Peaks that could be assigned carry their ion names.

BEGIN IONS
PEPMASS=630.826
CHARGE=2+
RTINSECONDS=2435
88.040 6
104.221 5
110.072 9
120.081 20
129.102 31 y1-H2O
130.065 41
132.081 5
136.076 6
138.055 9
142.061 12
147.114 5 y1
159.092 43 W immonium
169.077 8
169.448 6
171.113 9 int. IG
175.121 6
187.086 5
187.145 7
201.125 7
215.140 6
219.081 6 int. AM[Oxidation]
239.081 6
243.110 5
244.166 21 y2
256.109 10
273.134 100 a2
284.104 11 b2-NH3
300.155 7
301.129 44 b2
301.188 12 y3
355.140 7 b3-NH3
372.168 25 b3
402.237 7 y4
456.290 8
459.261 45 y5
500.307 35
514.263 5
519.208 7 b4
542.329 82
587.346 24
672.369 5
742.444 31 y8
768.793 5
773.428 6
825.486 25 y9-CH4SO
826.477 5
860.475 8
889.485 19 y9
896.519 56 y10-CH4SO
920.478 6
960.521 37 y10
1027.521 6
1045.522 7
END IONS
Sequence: NWAM[Oxidation]IGLGTGPK - near certain
Intensity explained: 58%; Cleavages seen: 8 of 11; Measured neutral mass: 1259.637 Da

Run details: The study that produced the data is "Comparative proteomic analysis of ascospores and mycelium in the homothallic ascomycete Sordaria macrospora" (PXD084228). The sample comes from Sordaria macrospora. Conditions of this sample: genotype: wild type; medium: SWG medium. The enzyme used for digestion was trypsin. Spectra were acquired by HCD fragmentation; the instrument was Q Exactive HF.